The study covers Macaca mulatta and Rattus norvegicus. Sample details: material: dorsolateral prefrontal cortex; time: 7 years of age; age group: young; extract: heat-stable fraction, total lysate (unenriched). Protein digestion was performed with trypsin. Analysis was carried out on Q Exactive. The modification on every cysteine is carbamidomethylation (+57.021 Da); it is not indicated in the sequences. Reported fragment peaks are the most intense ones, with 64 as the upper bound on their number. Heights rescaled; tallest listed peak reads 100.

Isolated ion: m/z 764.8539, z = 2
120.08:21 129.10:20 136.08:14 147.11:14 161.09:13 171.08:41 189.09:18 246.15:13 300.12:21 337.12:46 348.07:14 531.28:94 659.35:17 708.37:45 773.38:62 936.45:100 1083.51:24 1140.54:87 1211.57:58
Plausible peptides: {"TSEAGFYNQPTSAR": "99%"}
Mods: none | Calculated monoisotopic mass: 1527.6954 Da | Error: -1.4 ppm | Explained intensity: 81% | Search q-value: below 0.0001 | Observed mass: 1527.693 Da | Order taken from the database: T1-S2, P10-S12, A13-R14
Assignments:
mz,ion
120.08,immonium F
136.08,immonium Y
161.09,a2
171.08,b2-H2O
189.09,b2
246.15,y2
300.12,b3-H2O
531.28,y5
659.35,y6
773.38,y7
936.45,y8
1083.51,y9
1140.54,y10
1211.57,y11